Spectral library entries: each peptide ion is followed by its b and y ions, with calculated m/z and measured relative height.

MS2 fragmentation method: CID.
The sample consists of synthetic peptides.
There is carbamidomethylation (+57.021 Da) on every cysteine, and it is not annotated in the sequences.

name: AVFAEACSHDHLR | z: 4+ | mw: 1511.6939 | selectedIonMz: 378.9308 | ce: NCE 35
142.425 (rel. 1) = y3^3
171.113 (rel. 100) = b2
175.119 (rel. 2) = y1
213.135 (rel. 2) = y3^2
226.454 (rel. 1) = y5^3
255.465 (rel. 1) = y6^3
270.648 (rel. 1) = y4^2
288.203 (rel. 2) = y2
308.808 (rel. 4) = y7^3
318.181 (rel. 12) = b3
332.487 (rel. 20) = y8^3
339.178 (rel. 2) = y5^2
382.694 (rel. 1) = y6^2
389.218 (rel. 3) = b4
399.181 (rel. 77) = y10^3
409.173 (rel. 1) = b11^3
425.262 (rel. 3) = y3
446.868 (rel. 2) = b12^3
462.709 (rel. 21) = y7^2
481.226 (rel. 31) = y12^3
487.213 (rel. 2) = b9^2
498.227 (rel. 50) = y8^2
518.261 (rel. 8) = b5
540.289 (rel. 4) = y4
544.727 (rel. 2) = b10^2
562.749 (rel. 95) = y9^2
589.298 (rel. 2) = b6
598.267 (rel. 32) = y10^2
613.256 (rel. 1) = b11^2
671.802 (rel. 1) = y11^2
721.336 (rel. 1) = y12^2
749.329 (rel. 1) = b7
764.380 (rel. 1) = y6

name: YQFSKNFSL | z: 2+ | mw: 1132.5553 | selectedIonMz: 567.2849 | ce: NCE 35
219.134 (rel. 7) = y2
292.129 (rel. 51) = b2
348.190 (rel. 1) = y6^2
366.202 (rel. 1) = y3
384.687 (rel. 1) = b6^2
421.724 (rel. 1) = y7^2
439.198 (rel. 10) = b3
458.222 (rel. 1) = b7^2
480.245 (rel. 2) = y4
485.753 (rel. 2) = y8^2
501.738 (rel. 19) = b8^2
526.230 (rel. 4) = b4
608.340 (rel. 4) = y5
654.325 (rel. 2) = b5
695.372 (rel. 22) = y6
768.367 (rel. 2) = b6
842.441 (rel. 100) = y7
915.436 (rel. 14) = b7
970.499 (rel. 1) = y8
1002.468 (rel. 6) = b8

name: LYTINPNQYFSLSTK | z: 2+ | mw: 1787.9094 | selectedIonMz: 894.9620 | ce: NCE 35
277.155 (rel. 2) = b2
335.193 (rel. 5) = y3
378.202 (rel. 7) = b3
448.277 (rel. 2) = y4
487.253 (rel. 1) = y8^2
491.286 (rel. 3) = b4
535.309 (rel. 8) = y5
544.275 (rel. 1) = y9^2
592.801 (rel. 5) = y10^2
605.329 (rel. 9) = b5
649.822 (rel. 12) = y11^2
682.377 (rel. 7) = y6
702.382 (rel. 1) = b6
706.364 (rel. 2) = y12^2
756.888 (rel. 15) = y13^2
816.425 (rel. 1) = b7
838.420 (rel. 2) = y14^2
845.440 (rel. 7) = y7
944.484 (rel. 1) = b8
973.499 (rel. 3) = y8
1087.542 (rel. 3) = y9
1107.547 (rel. 2) = b9
1184.595 (rel. 100) = y10
1254.615 (rel. 2) = b10
1298.638 (rel. 64) = y11
1341.647 (rel. 1) = b11
1411.722 (rel. 7) = y12
1454.731 (rel. 3) = b12
1512.769 (rel. 4) = y13
1541.763 (rel. 1) = b13
1642.811 (rel. 1) = b14
1675.833 (rel. 1) = y14

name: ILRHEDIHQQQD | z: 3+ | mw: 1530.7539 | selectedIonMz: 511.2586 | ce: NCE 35
227.175 (rel. 3) = b2
260.671 (rel. 3) = b4^2
262.103 (rel. 5) = y2
325.193 (rel. 7) = b5^2
382.706 (rel. 22) = b6^2
390.162 (rel. 1) = y3
439.248 (rel. 5) = b7^2
442.199 (rel. 1) = y7^2
506.720 (rel. 1) = y8^2
507.778 (rel. 4) = b8^2
518.221 (rel. 1) = y4
520.335 (rel. 6) = b4
571.807 (rel. 33) = b9^2
575.250 (rel. 1) = y9^2
635.836 (rel. 100) = b10^2
649.378 (rel. 1) = b5
653.300 (rel. 7) = y10^2
655.279 (rel. 2) = y5
699.865 (rel. 97) = b11^2
709.842 (rel. 4) = y11^2
764.405 (rel. 7) = b6
768.363 (rel. 2) = y6
877.489 (rel. 4) = b7
883.390 (rel. 1) = y7
1012.433 (rel. 1) = y8
1014.548 (rel. 1) = b8
1142.607 (rel. 1) = b9
1270.665 (rel. 1) = b10

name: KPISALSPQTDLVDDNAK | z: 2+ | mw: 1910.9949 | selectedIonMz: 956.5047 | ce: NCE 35
332.193 (rel. 6) = y3
339.239 (rel. 6) = b3
426.271 (rel. 2) = b4
447.220 (rel. 20) = y4
497.308 (rel. 7) = b5
512.295 (rel. 2) = b10^2
559.770 (rel. 1) = y10^2
562.247 (rel. 10) = y5
608.296 (rel. 3) = y11^2
610.392 (rel. 31) = b6
626.351 (rel. 2) = b12^2
651.812 (rel. 3) = y12^2
661.315 (rel. 9) = y6
675.885 (rel. 1) = b13^2
697.424 (rel. 50) = b7
733.398 (rel. 3) = b14^2
774.399 (rel. 36) = y7
787.389 (rel. 1) = y15^2
794.477 (rel. 2) = b8
843.931 (rel. 3) = y16^2
847.933 (rel. 3) = b16^2
883.452 (rel. 16) = b17^2
889.426 (rel. 6) = y8
892.457 (rel. 21) = y17^2
922.536 (rel. 8) = b9
990.474 (rel. 7) = y9
1023.583 (rel. 4) = b10
1118.532 (rel. 1) = y10
1138.610 (rel. 23) = b11
1215.585 (rel. 100) = y11
1251.694 (rel. 10) = b12
1302.617 (rel. 56) = y12
1350.763 (rel. 14) = b13
1415.701 (rel. 22) = y13
1465.790 (rel. 22) = b14
1486.738 (rel. 9) = y14
1573.770 (rel. 23) = y15
1580.817 (rel. 14) = b15
1686.854 (rel. 7) = y16
1694.859 (rel. 1) = b16
1765.897 (rel. 1) = b17
1783.907 (rel. 3) = y17

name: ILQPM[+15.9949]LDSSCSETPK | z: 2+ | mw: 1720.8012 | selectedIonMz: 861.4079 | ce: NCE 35
244.166 (rel. 1) = y2
345.213 (rel. 4) = y3
355.234 (rel. 14) = b3
404.679 (rel. 1) = y7^2
448.195 (rel. 1) = y8^2
474.256 (rel. 1) = y4
561.288 (rel. 3) = y5
562.250 (rel. 2) = y10^2
599.322 (rel. 1) = b5
684.294 (rel. 92) = y12^2
712.406 (rel. 6) = b6
721.319 (rel. 3) = y6
748.324 (rel. 27) = y13^2
804.866 (rel. 1) = y14^2
808.351 (rel. 10) = y7
827.433 (rel. 5) = b7
895.383 (rel. 12) = y8
914.465 (rel. 2) = b8
1001.497 (rel. 1) = b9
1010.410 (rel. 13) = y9
1123.494 (rel. 7) = y10
1161.528 (rel. 1) = b10
1248.560 (rel. 1) = b11
1270.529 (rel. 2) = y11
1367.582 (rel. 100) = y12
1377.603 (rel. 3) = b12
1478.650 (rel. 5) = b13
1495.640 (rel. 2) = y13

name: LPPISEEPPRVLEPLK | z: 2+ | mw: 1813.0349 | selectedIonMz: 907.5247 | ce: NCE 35
260.197 (rel. 1) = y2
308.197 (rel. 5) = b3
357.250 (rel. 20) = y3
421.281 (rel. 4) = b4
476.303 (rel. 1) = y8^2
486.292 (rel. 4) = y4
508.313 (rel. 2) = b5
558.806 (rel. 1) = b10^2
589.351 (rel. 1) = y10^2
599.376 (rel. 2) = y5
608.340 (rel. 1) = b11^2
637.356 (rel. 7) = b6
664.882 (rel. 2) = b12^2
697.388 (rel. 4) = y12^2
698.445 (rel. 2) = y6
729.404 (rel. 5) = b13^2
753.930 (rel. 3) = y13^2
766.398 (rel. 32) = b7
777.930 (rel. 16) = b14^2
802.456 (rel. 45) = y14^2
834.472 (rel. 13) = b15^2
850.983 (rel. 100) = y15^2
854.546 (rel. 11) = y7
863.451 (rel. 7) = b8
951.599 (rel. 4) = y8
960.504 (rel. 1) = b9
1048.651 (rel. 85) = y9
1116.605 (rel. 3) = b10
1177.694 (rel. 17) = y10
1215.673 (rel. 6) = b11
1306.737 (rel. 9) = y11
1328.757 (rel. 14) = b12
1393.769 (rel. 19) = y12
1457.800 (rel. 66) = b13
1506.853 (rel. 8) = y13
1554.853 (rel. 2) = b14
1603.905 (rel. 39) = y14
1667.937 (rel. 6) = b15
1700.958 (rel. 1) = y15

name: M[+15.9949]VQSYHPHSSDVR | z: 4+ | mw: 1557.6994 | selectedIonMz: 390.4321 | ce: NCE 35
175.119 (rel. 8) = y1
195.111 (rel. 3) = y3^2
234.117 (rel. 1) = y6^3
238.627 (rel. 1) = y4^2
247.111 (rel. 6) = b2
266.468 (rel. 2) = y7^3
274.187 (rel. 41) = y2
282.143 (rel. 9) = y5^2
312.155 (rel. 13) = y8^3
332.817 (rel. 3) = b8^3
381.666 (rel. 100) = b6^2
390.838 (rel. 1) = b10^3
395.520 (rel. 3) = y10^3
399.199 (rel. 6) = y7^2
429.180 (rel. 26) = b11^3
430.192 (rel. 9) = b7^2
438.206 (rel. 29) = y11^3
462.202 (rel. 5) = b4
462.203 (rel. 5) = b12^3
467.728 (rel. 5) = y8^2
471.229 (rel. 19) = y12^3
476.246 (rel. 4) = y4
498.721 (rel. 11) = b8^2
542.237 (rel. 1) = b9^2
549.260 (rel. 2) = y9^2
563.278 (rel. 4) = y5
592.776 (rel. 5) = y10^2
625.265 (rel. 1) = b5
643.267 (rel. 1) = b11^2
656.805 (rel. 1) = y11^2
700.337 (rel. 1) = y6
762.324 (rel. 1) = b6
797.390 (rel. 1) = y7

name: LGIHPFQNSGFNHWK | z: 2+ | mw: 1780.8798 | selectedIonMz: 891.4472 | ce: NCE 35
284.197 (rel. 1) = b3
333.192 (rel. 6) = y2
397.221 (rel. 1) = b7^2
421.256 (rel. 33) = b4
438.212 (rel. 1) = y7^2
470.251 (rel. 4) = y3
495.233 (rel. 1) = y8^2
518.309 (rel. 2) = b5
526.270 (rel. 1) = b10^2
584.294 (rel. 5) = y4
599.804 (rel. 1) = b11^2
632.797 (rel. 1) = y10^2
665.377 (rel. 4) = b6
681.323 (rel. 8) = y11^2
725.355 (rel. 14) = b13^2
731.362 (rel. 1) = y5
749.852 (rel. 15) = y12^2
788.384 (rel. 5) = y6
793.436 (rel. 6) = b7
806.394 (rel. 3) = y13^2
818.394 (rel. 19) = b14^2
834.905 (rel. 3) = y14^2
875.416 (rel. 7) = y7
907.478 (rel. 4) = b8
989.459 (rel. 8) = y8
994.510 (rel. 4) = b9
1051.532 (rel. 2) = b10
1117.517 (rel. 4) = y9
1198.600 (rel. 8) = b11
1264.586 (rel. 9) = y10
1312.643 (rel. 11) = b12
1361.639 (rel. 100) = y11
1449.702 (rel. 11) = b13
1498.698 (rel. 2) = y12
1611.781 (rel. 1) = y13
1635.781 (rel. 1) = b14
1668.803 (rel. 1) = y14